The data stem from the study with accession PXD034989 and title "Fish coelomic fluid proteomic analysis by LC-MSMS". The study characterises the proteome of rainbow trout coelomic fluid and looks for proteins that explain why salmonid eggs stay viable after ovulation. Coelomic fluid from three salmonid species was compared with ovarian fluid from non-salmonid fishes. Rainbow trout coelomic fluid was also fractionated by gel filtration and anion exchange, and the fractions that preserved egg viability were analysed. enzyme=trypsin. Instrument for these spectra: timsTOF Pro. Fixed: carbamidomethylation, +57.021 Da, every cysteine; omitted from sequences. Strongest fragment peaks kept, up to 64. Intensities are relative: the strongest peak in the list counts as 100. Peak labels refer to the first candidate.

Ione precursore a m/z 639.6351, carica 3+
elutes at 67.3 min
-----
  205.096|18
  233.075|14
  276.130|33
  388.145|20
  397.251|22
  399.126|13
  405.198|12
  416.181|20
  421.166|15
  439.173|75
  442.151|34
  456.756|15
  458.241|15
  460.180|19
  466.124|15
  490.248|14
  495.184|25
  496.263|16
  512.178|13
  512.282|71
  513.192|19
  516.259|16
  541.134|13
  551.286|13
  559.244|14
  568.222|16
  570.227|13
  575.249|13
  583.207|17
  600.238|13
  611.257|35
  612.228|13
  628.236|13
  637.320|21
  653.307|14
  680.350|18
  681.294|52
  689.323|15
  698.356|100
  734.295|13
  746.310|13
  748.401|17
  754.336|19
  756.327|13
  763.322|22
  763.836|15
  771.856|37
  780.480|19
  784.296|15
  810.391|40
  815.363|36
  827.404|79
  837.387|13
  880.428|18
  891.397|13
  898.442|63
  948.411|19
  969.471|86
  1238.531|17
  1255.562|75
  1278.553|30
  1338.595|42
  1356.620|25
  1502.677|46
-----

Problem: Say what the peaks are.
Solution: 205.096 = b2, 276.130 = b3, 388.145 = internal-TGDN, 397.251 = y3, 405.198 = y6-H2O 2+, 460.180 = internal-WTGD, 512.282 = y4, 680.350 = y5-H2O, 698.356 = y5, 763.322 = y13-NH3 2+, 771.856 = y13 2+, 810.391 = y6-NH3, 827.404 = y6, 880.428 = y7-H2O, 898.442 = y7, 948.411 = b9, 969.471 = y8, 1238.531 = y11-NH3, 1255.562 = y11, 1338.595 = y12-H2O, 1356.620 = y12

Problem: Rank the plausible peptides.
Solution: FGAVWTGDNAAEWDHLK
Assignment confidence: 0.99

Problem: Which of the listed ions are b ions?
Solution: b2, b3 and b9.

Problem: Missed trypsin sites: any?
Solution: Zero.

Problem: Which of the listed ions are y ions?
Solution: y3, y4, y5, y6, y7, y8, y11, y12 and y13.

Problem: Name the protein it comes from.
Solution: Neutral alpha-glucosidase AB (LOC113091080, A0A6P6NUK2, Carassius auratus), residues 603 to 619 (other genes whose proteins hold it: 18).